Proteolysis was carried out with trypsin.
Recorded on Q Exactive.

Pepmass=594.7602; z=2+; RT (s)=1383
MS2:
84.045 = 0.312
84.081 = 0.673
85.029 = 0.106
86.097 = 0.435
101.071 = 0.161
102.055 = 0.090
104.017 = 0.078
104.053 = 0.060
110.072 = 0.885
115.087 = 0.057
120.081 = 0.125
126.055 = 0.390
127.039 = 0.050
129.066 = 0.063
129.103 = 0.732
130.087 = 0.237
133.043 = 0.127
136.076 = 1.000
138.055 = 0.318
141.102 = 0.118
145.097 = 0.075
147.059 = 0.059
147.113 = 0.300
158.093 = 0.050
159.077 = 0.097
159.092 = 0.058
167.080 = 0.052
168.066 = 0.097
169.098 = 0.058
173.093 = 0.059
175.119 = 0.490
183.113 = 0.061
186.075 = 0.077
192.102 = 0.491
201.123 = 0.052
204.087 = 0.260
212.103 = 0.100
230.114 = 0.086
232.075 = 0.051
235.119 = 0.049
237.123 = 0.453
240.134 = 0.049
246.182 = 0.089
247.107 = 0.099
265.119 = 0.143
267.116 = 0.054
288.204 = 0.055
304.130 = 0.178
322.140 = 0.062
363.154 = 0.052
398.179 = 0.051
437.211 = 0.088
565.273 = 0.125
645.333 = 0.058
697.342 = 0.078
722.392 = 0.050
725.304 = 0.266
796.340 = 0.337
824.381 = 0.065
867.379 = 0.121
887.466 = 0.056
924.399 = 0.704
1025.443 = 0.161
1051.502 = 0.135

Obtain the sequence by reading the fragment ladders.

Precursor (2+) at m/z 594.7602: neutral mass 1187.506 Da.

y ladder as read from the C-terminus, with water plus a proton (19.018) as the base:
y1 175.119: +156.101 = R
y3 437.211: +262.092 = a gap, perhaps D + F, or M + M
y4 565.273: +128.062 = Q
y5 725.304: +160.031 = C(+57.02)
y6 796.340: +71.036 = A
y7 867.379: +71.039 = A
y8 924.399: +57.020 = G
y9 1025.443: +101.044 = T
From: last y ion; to: whole peptide (MH+); difference: 163.07 = Y

b ladder as read from the N-terminus, with a proton (1.007) as the base:
b2 265.119: +264.112 = a gap, perhaps T + Y
b3 322.140: +57.021 = G

Together the steps give YTGAAC[Carbamidomethyl]Q[gap 262.092]R, with each open stretch written as its mass.

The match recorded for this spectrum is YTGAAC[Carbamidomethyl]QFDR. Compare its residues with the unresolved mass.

FD weighs 262.095, for the gap of 262.092.
Peptide mass: 1187.503 Da (calculated).

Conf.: secure, 99%
Labelled peaks: 84.045 is imm. Q-NH3, 101.071 is imm. Q, 120.081 is imm. F, 133.043 is imm. C(cam), 136.076 is imm. Y, 158.093 is y1-NH3, 175.119 is y1, 212.103 is int TGA-H2O, 230.114 is int TGA, 237.123 is a2, 247.107 is b2-H2O, 265.119 is b2, 304.130 is b3-H2O, 322.140 is b3, 363.154 is y5 2+, 437.211 is y3, 565.273 is y4, 725.304 is y5, 796.340 is y6, 867.379 is y7, 924.399 is y8, 1025.443 is y9